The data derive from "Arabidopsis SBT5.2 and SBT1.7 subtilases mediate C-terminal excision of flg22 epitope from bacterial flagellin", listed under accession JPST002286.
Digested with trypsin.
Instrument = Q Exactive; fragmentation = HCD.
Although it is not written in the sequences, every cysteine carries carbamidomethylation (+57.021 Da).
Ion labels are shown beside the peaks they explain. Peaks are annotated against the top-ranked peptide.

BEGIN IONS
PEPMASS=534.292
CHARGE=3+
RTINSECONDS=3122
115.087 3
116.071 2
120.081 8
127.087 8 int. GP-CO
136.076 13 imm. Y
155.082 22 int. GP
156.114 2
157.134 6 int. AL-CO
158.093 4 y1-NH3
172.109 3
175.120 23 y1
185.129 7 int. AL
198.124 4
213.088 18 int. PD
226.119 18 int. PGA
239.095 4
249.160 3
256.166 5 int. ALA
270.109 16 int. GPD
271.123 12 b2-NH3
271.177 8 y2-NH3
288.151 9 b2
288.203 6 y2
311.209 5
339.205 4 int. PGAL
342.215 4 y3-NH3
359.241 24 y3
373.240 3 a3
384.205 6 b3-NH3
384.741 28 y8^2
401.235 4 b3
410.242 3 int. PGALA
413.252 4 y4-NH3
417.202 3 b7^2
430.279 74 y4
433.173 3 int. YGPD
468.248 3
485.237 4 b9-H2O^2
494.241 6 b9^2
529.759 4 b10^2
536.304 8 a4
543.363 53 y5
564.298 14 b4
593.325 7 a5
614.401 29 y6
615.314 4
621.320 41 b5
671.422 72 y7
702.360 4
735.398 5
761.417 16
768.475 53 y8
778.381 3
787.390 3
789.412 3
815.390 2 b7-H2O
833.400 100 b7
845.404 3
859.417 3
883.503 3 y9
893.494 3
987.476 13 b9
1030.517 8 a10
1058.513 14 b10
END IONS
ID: MRLYGPDPGALAALR 99%
Formula: C71H117N21O19S
Calculated mass: 1599.8555 Da
Intensity explained: 90%
Backbone bonds with an ion: 13 of 14
Measured neutral mass: 1599.854 Da